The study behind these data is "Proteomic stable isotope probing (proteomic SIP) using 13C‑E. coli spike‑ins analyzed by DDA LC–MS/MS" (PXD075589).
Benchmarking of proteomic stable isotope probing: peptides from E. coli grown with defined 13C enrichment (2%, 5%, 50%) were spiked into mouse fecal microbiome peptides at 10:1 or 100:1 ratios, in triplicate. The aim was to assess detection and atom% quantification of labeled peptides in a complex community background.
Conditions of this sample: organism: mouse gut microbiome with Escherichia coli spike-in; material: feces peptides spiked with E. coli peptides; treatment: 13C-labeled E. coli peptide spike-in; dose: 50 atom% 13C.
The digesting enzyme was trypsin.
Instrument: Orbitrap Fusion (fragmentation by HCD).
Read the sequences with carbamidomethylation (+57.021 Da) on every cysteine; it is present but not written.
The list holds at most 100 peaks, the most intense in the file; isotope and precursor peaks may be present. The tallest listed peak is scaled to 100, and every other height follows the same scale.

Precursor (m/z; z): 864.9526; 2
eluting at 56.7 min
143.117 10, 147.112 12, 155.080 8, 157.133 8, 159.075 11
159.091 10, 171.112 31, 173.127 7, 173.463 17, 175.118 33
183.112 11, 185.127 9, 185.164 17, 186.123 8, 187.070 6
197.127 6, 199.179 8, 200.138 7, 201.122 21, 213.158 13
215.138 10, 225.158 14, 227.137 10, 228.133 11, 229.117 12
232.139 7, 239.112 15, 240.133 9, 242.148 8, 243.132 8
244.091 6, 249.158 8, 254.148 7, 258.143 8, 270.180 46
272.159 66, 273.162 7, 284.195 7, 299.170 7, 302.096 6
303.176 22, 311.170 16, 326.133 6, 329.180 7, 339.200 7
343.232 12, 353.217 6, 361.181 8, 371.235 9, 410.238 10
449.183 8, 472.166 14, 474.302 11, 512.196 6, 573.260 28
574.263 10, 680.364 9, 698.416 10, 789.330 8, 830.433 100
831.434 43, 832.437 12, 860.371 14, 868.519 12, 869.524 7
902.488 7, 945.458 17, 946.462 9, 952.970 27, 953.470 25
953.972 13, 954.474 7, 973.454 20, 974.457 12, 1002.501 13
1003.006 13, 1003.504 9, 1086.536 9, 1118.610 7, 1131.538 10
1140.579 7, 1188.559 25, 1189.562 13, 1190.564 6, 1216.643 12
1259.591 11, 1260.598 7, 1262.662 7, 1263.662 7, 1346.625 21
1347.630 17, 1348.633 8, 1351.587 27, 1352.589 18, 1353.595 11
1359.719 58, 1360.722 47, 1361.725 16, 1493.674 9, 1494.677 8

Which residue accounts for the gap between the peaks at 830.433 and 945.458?
A gap of 115.025 fits aspartate (D), residue mass 115.027.

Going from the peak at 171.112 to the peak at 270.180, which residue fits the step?
The difference is 99.068, which corresponds to valine (V), residue mass 99.068.

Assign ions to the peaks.
830.433 y8 | 272.159 int ISA | 270.180 b3 | 831.434 y8 13C | 175.118 y1 | 171.112 b2 | 1188.559 y11 | 1346.625 y13 | 1347.630 y13 13C | 945.458 y9 | 1189.562 y11 13C | 832.437 y8 13C2 | 1259.591 y12 | 474.302 y4 | 1131.538 y10 | 159.091 imm W | 143.117 a2 | 946.462 y9 13C | 1348.633 y13 13C2 | 254.148 int ISA-18 | 329.180 int ISAG | 284.195 int AVI | 273.162 int ISA 13C | 1260.598 y12 13C | 1190.564 y11 13C2

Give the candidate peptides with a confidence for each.
* VAVISAGWDPGSDSIVR 0.99

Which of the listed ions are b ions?
b2 and b3.

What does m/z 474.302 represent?
The m/z 474.302 peak is y4, meaning the last 4 residues (SIVR), charge 1+.